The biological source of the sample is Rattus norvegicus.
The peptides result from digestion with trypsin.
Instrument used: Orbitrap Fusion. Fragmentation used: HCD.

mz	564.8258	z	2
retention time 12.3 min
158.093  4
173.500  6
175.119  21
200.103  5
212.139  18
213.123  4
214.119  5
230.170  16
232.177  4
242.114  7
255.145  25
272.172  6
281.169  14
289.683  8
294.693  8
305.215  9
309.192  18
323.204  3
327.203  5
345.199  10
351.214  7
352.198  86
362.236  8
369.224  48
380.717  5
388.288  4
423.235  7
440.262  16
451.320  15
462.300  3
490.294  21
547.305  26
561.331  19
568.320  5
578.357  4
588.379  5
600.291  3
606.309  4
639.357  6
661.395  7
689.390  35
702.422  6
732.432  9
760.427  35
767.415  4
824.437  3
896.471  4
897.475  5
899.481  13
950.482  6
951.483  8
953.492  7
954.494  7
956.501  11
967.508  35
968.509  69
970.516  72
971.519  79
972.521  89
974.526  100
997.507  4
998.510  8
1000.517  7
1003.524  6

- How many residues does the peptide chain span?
  A total of 8 residues.

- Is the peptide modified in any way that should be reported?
  Yes, as follows: a TMTpro tag on the N-terminus.

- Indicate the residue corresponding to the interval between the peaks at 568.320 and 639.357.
  A residue mass of 71.037, that of alanine (A), matches the observed gap of 71.037.

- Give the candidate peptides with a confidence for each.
  1. [TMTpro]-GQAQAPPR (prob. 99%)

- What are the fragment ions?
  158.093 y1-NH3, 175.119 y1, 255.145 y2-NH3, 272.172 y2, 305.215 intact tag, 351.214 y3-H2O, 352.198 y3-NH3, 362.236 b1, 369.224 y3, 423.235 y4-NH3, 440.262 y4, 462.300 a2, 490.294 b2, 561.331 b3, 568.320 y5, 639.357 y6, 661.395 a4, 689.390 b4, 732.432 a5, 760.427 b5, 767.415 y7

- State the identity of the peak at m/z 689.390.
  m/z 689.390 is labelled b4, which refers to the first 4 residues (GQAQ), charge 1+.

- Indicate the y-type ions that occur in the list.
  y1, y2, y3, y4, y5, y6 and y7.

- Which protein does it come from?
  Myelin-associated glycoprotein (Mag, P07722), residues 478 to 485 (not unique: other genes encoding it, 1).

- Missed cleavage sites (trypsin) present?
  It has none.